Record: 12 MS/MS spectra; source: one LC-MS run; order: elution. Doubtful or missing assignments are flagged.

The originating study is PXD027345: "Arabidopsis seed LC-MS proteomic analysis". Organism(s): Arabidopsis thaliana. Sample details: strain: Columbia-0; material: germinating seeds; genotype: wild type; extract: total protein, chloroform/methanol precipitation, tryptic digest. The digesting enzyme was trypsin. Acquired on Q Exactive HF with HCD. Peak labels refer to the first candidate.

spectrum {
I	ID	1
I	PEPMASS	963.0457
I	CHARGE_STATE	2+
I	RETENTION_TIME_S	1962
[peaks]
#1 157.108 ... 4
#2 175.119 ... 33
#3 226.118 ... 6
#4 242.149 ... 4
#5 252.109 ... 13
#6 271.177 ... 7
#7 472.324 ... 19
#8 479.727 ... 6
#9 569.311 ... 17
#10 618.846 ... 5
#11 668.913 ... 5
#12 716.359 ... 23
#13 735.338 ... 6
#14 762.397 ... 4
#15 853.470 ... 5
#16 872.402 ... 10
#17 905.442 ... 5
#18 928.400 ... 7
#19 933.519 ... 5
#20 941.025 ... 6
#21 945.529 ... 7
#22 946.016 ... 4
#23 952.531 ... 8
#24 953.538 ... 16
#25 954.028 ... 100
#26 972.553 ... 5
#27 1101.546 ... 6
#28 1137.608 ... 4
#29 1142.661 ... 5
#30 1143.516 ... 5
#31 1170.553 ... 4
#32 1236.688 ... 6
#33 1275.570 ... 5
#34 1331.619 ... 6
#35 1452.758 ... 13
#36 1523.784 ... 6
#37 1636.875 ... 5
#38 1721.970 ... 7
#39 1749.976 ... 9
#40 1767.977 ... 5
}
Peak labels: 175.119 y_1; 472.324 y_4; 972.553 y_9; 1142.661 y_11; 1767.977 y_17; 853.470 b_8; 952.531 b_9; 1137.608 b_11; 569.311 b_11 2+; 1236.688 b_12; 618.846 b_12 2+; 1452.758 b_14; 1523.784 b_15; 762.397 b_15 2+; 1636.875 b_16; 1749.976 b_17; 157.108 y_1-H2O; 271.177 y_2-NH3; 1721.970 a_17; 953.538 parent-H2O 2+; 954.028 parent-NH3 2+
Sequences that fit: {"RVVGQNQAVNAVSEAILR as its M+1 isotope": "confident"}
Molecular formula: C81H142N28O26 | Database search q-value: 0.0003 | Precursor neutral mass: 1924.077 Da (M+1 peak)

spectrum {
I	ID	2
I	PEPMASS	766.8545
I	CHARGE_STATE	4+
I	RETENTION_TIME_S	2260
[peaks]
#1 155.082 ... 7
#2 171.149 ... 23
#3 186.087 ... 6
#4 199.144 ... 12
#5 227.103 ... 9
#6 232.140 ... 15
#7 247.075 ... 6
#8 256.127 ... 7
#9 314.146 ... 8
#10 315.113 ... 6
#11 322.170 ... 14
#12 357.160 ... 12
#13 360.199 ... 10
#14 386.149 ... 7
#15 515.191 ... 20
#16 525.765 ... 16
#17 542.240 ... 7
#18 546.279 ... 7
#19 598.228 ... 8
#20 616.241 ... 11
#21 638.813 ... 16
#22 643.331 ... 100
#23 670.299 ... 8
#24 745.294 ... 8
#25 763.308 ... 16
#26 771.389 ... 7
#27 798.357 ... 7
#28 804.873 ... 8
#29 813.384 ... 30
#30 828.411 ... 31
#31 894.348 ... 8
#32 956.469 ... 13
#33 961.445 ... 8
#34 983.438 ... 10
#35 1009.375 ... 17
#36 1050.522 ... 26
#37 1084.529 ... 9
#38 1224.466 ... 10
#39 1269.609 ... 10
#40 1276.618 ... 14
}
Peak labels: 232.140 y_2; 360.199 y_3; 546.279 y_4; 643.331 y_5; 322.170 y_5 2+; 771.389 y_6; 828.411 y_7; 956.469 y_8; 1084.529 y_9; 1269.609 y_11; 813.384 y_14 2+; 199.144 b_2; 961.445 b_9; 804.873 y_14-NH3 2+; 171.149 a_2; 155.082 int PG; 186.087 int QG; 314.146 int QGQ; 315.113 int PGC(cam); 357.160 int QPM; 386.149 int PGC(cam)A; 515.191 int PGC(cam)AE; 542.240 int PMQGQ; 616.241 int PGC(cam)AET; 670.299 int PMQGQQ
Sequences that fit: {"VVPGC(cam)AETFM(ox)DSQPMQGQQQGQPWQGR as its M+1 isotope": "likely"}
Precursor neutral mass: 3063.389 Da (M+1 peak)

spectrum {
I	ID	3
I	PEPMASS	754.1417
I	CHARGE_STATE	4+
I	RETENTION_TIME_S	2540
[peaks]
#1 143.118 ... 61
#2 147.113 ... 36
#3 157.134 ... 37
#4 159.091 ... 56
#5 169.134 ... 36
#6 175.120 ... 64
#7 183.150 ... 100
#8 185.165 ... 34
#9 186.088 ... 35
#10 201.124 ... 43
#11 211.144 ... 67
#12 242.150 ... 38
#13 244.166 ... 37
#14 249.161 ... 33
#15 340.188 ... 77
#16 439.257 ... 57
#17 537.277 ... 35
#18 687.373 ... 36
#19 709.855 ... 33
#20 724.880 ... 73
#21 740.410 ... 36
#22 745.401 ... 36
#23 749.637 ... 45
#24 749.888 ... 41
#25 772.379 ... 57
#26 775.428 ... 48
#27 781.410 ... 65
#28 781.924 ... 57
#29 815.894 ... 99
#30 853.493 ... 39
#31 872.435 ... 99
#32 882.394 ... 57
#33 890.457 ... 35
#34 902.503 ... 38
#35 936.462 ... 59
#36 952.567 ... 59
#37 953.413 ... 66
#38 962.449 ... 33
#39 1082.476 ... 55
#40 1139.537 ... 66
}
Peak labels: 175.120 y_1; 537.277 y_4; 882.394 y_7; 1082.476 y_9; 740.410 b_6; 853.493 b_7; 952.567 b_8; 724.880 b_12 2+; 781.410 b_13 2+; 687.373 b_17 3+; 749.637 parent-NH3 4+; 749.888 parent-NH3 4+ isotope
Sequences that fit: {"RVNQELLVHTEELLQKEATEDSQFR as its M+1 isotope": "probable"}
Molecular formula: C129H210N38O45 | Organism: Arabidopsis thaliana | Precursor neutral mass: 3012.538 Da (M+1 peak)

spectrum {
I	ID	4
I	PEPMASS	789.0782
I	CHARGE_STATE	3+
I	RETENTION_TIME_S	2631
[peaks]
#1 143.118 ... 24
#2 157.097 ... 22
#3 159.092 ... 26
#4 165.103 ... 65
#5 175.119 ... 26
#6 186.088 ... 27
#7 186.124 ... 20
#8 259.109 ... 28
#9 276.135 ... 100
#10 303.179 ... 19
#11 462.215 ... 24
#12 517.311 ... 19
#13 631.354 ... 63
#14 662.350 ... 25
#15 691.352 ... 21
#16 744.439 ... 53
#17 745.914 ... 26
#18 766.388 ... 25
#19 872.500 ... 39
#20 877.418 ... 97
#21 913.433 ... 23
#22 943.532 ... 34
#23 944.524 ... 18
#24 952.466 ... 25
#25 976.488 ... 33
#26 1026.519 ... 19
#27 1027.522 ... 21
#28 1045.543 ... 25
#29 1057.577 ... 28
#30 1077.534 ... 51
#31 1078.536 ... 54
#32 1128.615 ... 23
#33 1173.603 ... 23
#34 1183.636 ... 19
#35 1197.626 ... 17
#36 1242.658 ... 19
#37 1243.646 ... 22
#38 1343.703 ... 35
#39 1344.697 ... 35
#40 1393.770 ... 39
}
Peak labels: 175.119 y_1; 303.179 y_3; 517.311 y_5; 631.354 y_6; 744.439 y_7; 872.500 y_8; 943.532 y_9; 1057.577 y_10; 1128.615 y_11; 1242.658 y_12; 1343.703 y_13; 1045.543 y_18 2+; 276.135 b_2; 462.215 b_3; 259.109 b_2-NH3; 186.088 int NA; 159.092 immonium W; 1344.697 y_13 isotope
Sequences that fit: {"FQWVEFK(cam)TNANAQINTLAGR": "possible", "FQWVE(cam)FKTNANAQINTLAGR": "unlikely"}
Precursor neutral mass: 2364.213 Da

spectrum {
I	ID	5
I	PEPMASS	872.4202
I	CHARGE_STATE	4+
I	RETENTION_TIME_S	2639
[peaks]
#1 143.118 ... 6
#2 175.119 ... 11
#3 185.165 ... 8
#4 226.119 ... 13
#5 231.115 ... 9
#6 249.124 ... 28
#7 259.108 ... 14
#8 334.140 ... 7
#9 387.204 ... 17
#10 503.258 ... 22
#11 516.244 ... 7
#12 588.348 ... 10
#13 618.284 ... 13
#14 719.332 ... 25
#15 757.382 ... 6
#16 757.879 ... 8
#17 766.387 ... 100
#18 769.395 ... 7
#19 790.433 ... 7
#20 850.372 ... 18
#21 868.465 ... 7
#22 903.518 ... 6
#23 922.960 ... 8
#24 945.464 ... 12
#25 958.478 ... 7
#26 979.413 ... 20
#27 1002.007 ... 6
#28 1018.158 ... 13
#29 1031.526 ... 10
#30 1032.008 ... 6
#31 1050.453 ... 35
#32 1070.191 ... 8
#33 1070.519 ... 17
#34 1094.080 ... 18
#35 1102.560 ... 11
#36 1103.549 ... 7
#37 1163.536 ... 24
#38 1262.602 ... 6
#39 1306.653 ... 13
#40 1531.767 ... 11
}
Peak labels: 175.119 y_1; 503.258 y_5; 618.284 y_6; 719.332 y_7; 850.372 y_8; 979.413 y_9; 1050.453 y_10; 1163.536 y_11; 1262.602 y_12; 1018.158 y_27 3+; 1070.191 y_29 3+; 334.140 b_3; 259.108 b_2-H2O; 516.244 b_5-H2O; 249.124 a_2; 1070.519 y_29 3+ isotope
Sequences that fit: {"EFGVTEC(cam)VNPKDHDKPIQQVIAEMTDGGVDR as its M+2 isotope": "likely", "EFGVTEC(cam)VN(deam)PKDHDKPIQQVIAEMTDGGVDR as its M+1 isotope": "unlikely"}
Precursor neutral mass: 3485.652 Da (M+2 peak)

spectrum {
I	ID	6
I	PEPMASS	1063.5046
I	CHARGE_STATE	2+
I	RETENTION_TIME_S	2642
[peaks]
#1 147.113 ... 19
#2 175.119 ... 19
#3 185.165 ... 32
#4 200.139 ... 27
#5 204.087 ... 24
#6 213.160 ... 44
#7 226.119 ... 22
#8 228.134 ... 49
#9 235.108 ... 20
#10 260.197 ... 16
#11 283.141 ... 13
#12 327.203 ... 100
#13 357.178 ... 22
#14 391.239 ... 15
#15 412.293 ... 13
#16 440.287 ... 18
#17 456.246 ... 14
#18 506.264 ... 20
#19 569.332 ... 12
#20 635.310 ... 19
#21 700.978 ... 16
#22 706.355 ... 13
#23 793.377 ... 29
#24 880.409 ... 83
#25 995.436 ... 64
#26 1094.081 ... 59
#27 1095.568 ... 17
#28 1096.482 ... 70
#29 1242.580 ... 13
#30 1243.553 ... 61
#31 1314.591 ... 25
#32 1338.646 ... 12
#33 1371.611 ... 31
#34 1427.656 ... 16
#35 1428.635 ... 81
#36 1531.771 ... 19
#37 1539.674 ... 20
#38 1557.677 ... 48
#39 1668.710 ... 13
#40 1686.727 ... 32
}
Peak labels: 147.113 y_1; 260.197 y_2; 391.239 y_3; 506.264 y_4; 635.310 y_5; 793.377 y_7; 880.409 y_8; 995.436 y_9; 1096.482 y_10; 1243.553 y_11; 1314.591 y_12; 1371.611 y_13; 1428.635 y_14; 1557.677 y_15; 1686.727 y_16; 213.160 b_2; 327.203 b_3; 440.287 b_4; 569.332 b_5; 1539.674 y_15-H2O; 1668.710 y_16-H2O; 185.165 a_2; 412.293 a_4; 200.139 int LN-CO; 228.134 int LN; 357.178 int NLE
Sequences that fit: {"VLNLEEGGAFTN(deam)SSAEDMLK": "confident"}
Molecular formula: C90H144N22O35S | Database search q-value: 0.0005 | Organism: Arabidopsis thaliana | Precursor neutral mass: 2124.995 Da

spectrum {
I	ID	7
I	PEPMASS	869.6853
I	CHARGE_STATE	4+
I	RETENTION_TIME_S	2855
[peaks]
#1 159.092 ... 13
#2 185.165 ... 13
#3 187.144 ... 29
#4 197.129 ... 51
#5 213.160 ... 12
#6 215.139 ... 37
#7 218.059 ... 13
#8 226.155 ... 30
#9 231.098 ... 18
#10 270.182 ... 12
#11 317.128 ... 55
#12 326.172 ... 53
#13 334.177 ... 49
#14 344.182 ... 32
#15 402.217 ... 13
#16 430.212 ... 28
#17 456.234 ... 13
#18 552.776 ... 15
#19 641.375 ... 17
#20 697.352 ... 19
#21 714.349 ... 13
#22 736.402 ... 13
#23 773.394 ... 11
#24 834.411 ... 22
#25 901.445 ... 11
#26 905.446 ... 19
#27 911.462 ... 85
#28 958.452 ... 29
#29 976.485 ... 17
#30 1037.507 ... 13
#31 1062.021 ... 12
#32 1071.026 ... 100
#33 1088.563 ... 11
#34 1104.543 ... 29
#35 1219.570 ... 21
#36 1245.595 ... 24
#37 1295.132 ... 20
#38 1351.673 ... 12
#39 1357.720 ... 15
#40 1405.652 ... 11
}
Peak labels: 697.352 y_6; 834.411 y_7; 905.446 y_8; 976.485 y_9; 1104.543 y_11; 552.776 y_11 2+; 1219.570 y_12; 1405.652 y_13; 958.452 y_18 2+; 1071.026 y_20 2+; 714.349 y_20 3+; 1245.595 y_23 2+; 1295.132 y_24 2+; 1351.673 y_25 2+; 901.445 y_25 3+; 215.139 b_2; 344.182 b_3; 773.394 b_7; 1062.021 y_20-H2O 2+; 197.129 b_2-H2O; 187.144 a_2; 185.165 int VI-CO; 213.160 int VI; 218.059 int C(cam)G; 226.155 int PK; 231.098 int TE; 270.182 int GVI; 317.128 int C(cam)GV; 334.177 int VSF; 430.212 int IC(cam)GV
Sequences that fit: {"ITEIC(cam)GVIVSFDPKPIQGDWN(deam)GAAAHTNFSTK as its M+1 isotope": "probable"}
Molecular formula: C155H236N40O49S | Precursor neutral mass: 3474.712 Da (M+1 peak)

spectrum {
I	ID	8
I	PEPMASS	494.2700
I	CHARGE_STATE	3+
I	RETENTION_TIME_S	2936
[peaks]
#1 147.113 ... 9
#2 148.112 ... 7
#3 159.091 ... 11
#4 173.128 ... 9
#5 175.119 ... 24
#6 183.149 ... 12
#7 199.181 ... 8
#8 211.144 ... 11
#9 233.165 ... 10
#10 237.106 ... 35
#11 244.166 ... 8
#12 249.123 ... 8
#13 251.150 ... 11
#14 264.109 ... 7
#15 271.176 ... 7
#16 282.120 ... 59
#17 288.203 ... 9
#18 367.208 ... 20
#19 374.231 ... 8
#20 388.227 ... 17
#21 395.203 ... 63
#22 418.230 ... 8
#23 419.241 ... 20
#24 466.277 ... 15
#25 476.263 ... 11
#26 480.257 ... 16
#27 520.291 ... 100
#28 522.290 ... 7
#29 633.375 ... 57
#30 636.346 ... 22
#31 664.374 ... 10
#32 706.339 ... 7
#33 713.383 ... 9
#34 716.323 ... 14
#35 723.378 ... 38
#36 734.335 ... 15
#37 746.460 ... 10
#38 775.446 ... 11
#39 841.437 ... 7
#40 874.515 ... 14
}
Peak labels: 175.119 y_1; 288.203 y_2; 419.241 y_3; 520.291 y_4; 633.375 y_5; 746.460 y_6; 734.335 b_7; 271.176 y_2-NH3; 716.323 b_7-H2O; 233.165 a_2; 706.339 a_7
Sequences that fit: {"IFGTEGEIITMLR as its M+1 isotope": "confident"}
Molecular formula: C66H110N16O20S | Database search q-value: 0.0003 | Precursor neutral mass: 1479.788 Da (M+1 peak)

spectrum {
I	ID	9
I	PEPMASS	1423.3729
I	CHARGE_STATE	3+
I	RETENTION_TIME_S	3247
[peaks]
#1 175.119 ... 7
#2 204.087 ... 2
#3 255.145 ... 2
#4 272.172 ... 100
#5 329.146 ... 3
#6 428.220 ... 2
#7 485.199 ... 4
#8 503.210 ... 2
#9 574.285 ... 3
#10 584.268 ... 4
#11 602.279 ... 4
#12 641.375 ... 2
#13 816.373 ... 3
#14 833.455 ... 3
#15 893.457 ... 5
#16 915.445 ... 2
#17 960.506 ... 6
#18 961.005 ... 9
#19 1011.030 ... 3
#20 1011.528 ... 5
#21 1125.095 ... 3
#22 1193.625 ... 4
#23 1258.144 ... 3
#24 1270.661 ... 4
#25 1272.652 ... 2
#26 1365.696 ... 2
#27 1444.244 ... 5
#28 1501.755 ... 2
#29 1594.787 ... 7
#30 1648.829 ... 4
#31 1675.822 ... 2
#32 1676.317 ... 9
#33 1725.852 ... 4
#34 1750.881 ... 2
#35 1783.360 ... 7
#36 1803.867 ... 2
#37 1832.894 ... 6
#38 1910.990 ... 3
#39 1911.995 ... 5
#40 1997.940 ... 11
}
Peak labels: 175.119 y_1; 272.172 y_2; 960.506 y_17 2+; 1011.030 y_18 2+; 1125.095 y_20 2+; 1193.625 y_21 2+; 1258.144 y_22 2+; 1444.244 y_26 2+; 1501.755 y_27 2+; 1594.787 y_29 2+; 1676.317 y_30 2+; 1725.852 y_31 2+; 1783.360 y_32 2+; 1832.894 y_33 2+; 503.210 b_6; 602.279 b_7; 816.373 b_9; 915.445 b_10; 1997.940 b_38 2+; 255.145 y_2-NH3; 485.199 b_6-H2O; 584.268 b_7-H2O; 574.285 a_7; 329.146 int VDGG; 961.005 y_17 2+ isotope; 1011.528 y_18 2+ isotope
Sequences that fit: {"SSVDGGVVDVYGEDSATIEHN(deam)ITPWSLSVSSGYSLLRDPR as its M+2 isotope": "probable"}
Molecular formula: C185H285N49O67 | Precursor neutral mass: 4267.097 Da (M+2 peak)

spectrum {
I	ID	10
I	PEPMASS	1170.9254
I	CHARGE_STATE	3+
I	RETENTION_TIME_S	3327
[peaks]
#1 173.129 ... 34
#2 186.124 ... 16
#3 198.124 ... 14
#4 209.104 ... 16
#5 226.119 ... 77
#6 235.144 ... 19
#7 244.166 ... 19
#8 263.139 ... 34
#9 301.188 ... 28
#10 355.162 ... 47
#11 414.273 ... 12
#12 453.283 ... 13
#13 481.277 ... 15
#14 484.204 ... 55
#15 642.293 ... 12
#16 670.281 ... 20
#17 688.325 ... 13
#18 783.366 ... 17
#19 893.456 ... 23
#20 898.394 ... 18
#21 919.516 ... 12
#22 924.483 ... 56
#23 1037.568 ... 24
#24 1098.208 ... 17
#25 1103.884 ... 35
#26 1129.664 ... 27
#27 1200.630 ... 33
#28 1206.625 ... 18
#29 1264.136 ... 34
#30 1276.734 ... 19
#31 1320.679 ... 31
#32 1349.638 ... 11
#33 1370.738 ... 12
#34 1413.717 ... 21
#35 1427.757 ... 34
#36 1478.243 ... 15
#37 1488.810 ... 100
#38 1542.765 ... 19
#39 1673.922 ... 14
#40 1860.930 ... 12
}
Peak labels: 244.166 y_2; 301.188 y_3; 414.273 y_4; 919.516 y_8; 1129.664 y_10; 1276.734 y_11; 1488.810 y_13; 1673.922 y_15; 1206.625 y_21 2+; 1264.136 y_22 2+; 1320.679 y_23 2+; 1413.717 y_24 2+; 1478.243 y_25 2+; 1542.765 y_26 2+; 1103.884 y_28 3+; 173.129 a_2; 355.162 int PQE; 484.204 int PQEE; 670.281 int PQEEW; 783.366 int PQEEWL
Sequences that fit: {"SIPQEEWLDTTC(cam)VNYGKPDFPLQYTLLGPK as its M+1 isotope": "probable"}
Molecular formula: C161H241N37O49S | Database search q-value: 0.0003 | Precursor neutral mass: 3509.754 Da (M+1 peak)

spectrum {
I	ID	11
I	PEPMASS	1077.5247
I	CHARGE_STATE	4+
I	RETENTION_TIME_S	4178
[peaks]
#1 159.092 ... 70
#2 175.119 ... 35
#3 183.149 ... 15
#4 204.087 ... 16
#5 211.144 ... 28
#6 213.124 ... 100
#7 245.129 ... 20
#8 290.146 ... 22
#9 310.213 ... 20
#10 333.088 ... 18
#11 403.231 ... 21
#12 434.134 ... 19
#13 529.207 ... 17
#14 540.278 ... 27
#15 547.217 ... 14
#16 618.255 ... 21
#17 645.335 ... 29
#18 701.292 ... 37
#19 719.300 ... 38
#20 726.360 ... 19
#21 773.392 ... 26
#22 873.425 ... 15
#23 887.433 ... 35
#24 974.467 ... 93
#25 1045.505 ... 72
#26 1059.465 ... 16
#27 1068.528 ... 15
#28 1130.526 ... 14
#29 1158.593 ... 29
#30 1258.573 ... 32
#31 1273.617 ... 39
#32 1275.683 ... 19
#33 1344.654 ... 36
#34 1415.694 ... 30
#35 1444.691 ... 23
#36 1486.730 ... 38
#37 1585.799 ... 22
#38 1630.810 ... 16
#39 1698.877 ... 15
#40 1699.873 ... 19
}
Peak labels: 175.119 y_1; 290.146 y_2; 403.231 y_3; 645.335 y_5; 773.392 y_6; 887.433 y_7; 974.467 y_8; 1045.505 y_9; 1158.593 y_10; 1273.617 y_11; 1344.654 y_12; 1415.694 y_13; 1486.730 y_14; 1585.799 y_15; 1698.877 y_16; 333.088 b_3; 434.134 b_4; 547.217 b_5; 618.255 b_6; 719.300 b_7; 1130.526 b_12; 1258.573 b_13; 529.207 b_5-H2O; 701.292 b_7-H2O; 183.149 int PL-CO; 211.144 int PL; 540.278 int PSGVAQ; 159.092 immonium W; 1699.873 y_16 isotope
Sequences that fit: {"C(cam)GDTIATPSGVAQWFYNN(deam)GNEPLILVAAADLASNQNQLDR as its M+2 isotope": "possible", "C(cam)GDTIATPSGVAQWFYNNGNEPLILVAAADLASNQNQLDR as its M+3 isotope": "unlikely", "C(cam)GDTIATPSGVAQWFYNNGN(deam)EPLILVAAADLASNQNQLDR as its M+2 isotope": "unlikely", "C(cam)GDTIATPSGVAQWFYN(deam)NGNEPLILVAAADLASNQNQLDR as its M+2 isotope": "unlikely"}
Organism: Arabidopsis thaliana | Precursor neutral mass: 4306.070 Da (M+2 peak)

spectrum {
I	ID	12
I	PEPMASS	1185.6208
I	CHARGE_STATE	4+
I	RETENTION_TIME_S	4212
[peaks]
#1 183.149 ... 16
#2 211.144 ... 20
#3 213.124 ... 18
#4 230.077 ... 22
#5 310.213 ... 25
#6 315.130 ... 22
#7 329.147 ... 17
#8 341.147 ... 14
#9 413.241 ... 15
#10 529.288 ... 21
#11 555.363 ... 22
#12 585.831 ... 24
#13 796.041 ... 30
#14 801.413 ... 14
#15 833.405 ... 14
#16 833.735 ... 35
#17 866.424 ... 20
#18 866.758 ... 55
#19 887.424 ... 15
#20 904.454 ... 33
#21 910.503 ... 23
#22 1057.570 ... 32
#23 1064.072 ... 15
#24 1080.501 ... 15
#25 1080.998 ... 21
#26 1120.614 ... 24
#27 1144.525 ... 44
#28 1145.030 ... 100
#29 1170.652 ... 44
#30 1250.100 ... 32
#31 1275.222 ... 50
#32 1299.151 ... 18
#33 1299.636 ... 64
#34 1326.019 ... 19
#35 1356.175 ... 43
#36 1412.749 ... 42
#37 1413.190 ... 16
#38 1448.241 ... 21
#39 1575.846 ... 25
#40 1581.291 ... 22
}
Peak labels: 1581.291 y_27 2+; 555.363 b_5; 910.503 b_8; 1057.570 b_9; 529.288 b_9 2+; 1170.652 b_10; 585.831 b_10 2+; 1575.846 b_13
Sequences that fit: {"RTLLAPEEFLLEYPNEYITSVELNYDKIFGTEGEIITM(ox)LR as its M+3 isotope": "possible"}
Precursor neutral mass: 4738.454 Da (M+3 peak)